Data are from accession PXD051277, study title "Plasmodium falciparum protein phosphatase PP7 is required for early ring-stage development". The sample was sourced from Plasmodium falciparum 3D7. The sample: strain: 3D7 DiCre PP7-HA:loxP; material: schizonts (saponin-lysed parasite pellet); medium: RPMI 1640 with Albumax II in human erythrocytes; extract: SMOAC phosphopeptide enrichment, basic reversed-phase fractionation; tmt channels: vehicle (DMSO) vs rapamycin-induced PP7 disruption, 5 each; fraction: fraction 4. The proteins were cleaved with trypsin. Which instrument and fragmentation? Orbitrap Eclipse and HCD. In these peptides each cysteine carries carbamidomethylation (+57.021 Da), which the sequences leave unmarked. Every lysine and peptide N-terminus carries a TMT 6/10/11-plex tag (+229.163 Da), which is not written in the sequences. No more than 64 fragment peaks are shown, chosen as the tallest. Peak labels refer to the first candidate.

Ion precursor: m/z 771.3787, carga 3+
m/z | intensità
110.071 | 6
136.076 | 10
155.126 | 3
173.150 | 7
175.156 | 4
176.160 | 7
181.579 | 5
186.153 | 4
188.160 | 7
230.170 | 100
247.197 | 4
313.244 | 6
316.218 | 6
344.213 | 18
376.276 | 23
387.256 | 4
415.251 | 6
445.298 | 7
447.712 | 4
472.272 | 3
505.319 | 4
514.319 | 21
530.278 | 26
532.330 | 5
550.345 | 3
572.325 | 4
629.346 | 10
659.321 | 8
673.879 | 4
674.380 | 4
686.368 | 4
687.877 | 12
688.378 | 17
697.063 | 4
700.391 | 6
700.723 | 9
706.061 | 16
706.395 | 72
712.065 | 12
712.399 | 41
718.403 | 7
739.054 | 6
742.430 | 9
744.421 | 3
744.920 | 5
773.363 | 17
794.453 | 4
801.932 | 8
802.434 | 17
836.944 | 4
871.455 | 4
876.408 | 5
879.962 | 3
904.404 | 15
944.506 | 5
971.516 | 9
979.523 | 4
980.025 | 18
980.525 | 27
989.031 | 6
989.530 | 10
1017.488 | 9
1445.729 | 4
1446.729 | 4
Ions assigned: y1 at 376.276, b1 at 344.213, b2 at 415.251, b3 at 530.278, b4 at 659.321, b5 at 773.363, b6 at 904.404, b7 at 1017.488, b8 2+ at 687.877, b9 2+ at 744.421, b10 2+ at 801.932, y2-H3PO4 at 445.298, a1 at 316.218, a2 at 387.256, a6 at 876.408, tag ion at 230.170, b8 2+ isotope at 688.378, b9 2+ isotope at 744.920
Peptide candidates:
  NADENMIKLDS(ph)S(ph)K (99%)
Theoretical neutral mass: 2311.1141 Da
Intensity explained: 40%
Bond coverage: 11 of 12
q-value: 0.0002
Protein: Uncharacterized protein (PF3D7_0108300, Q8I259)
Species: Plasmodium falciparum
Order not fixed by the main ion series: none